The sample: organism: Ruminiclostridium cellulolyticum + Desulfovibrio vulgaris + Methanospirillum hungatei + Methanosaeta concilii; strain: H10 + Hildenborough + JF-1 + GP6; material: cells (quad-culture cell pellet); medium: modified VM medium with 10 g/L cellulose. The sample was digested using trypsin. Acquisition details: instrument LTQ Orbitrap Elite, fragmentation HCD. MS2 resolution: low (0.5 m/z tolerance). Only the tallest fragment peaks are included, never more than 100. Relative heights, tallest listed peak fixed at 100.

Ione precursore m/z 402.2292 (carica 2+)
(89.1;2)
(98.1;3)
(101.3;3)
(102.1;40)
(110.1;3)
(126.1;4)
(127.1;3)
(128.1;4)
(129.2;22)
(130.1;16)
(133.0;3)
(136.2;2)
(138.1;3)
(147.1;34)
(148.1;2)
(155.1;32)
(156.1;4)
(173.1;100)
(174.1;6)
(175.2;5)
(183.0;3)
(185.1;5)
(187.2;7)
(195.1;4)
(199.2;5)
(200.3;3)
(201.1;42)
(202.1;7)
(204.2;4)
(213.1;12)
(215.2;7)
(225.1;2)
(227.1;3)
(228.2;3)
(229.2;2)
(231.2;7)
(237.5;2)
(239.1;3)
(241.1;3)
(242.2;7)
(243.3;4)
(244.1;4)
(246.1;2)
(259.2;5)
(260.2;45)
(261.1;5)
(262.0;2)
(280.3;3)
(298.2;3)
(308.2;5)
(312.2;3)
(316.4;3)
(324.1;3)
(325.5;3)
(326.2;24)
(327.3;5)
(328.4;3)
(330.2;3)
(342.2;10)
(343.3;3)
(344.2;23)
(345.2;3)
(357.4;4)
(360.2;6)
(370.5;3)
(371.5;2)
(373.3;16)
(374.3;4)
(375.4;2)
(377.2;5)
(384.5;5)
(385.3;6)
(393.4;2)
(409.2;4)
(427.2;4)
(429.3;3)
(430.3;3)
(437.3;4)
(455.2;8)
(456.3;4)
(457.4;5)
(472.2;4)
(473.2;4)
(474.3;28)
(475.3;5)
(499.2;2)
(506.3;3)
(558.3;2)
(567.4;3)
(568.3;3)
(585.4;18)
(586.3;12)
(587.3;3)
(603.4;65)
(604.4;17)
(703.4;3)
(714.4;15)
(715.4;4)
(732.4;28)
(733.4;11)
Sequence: AEETLLK
Reliability: 99%
PTMs: none
Chemical formula: C35H62N8O13
Precursor error: +0.3 ppm
Intensity explained: 51%
Cleavages seen: 6 of 6
From protein: PpiC-type peptidyl-prolyl cis-trans isomerase (Ccel_0751, B8I7X2)
Protein's organism: Ruminiclostridium cellulolyticum
Observed mass: 802.444 Da
Stretches of unproven order: none
Ion assignments:
147.1  y1
260.2  y2
373.3  y3
474.3  y4
603.4  y5
732.4  y6
201.1  b2
330.2  b3
129.2  y1-H2O
242.2  y2-H2O
585.4  y5-H2O
714.4  y6-H2O
312.2  b3-H2O
173.1  a2
374.3  y3 isotope
475.3  y4 isotope
604.4  y5 isotope
733.4  y6 isotope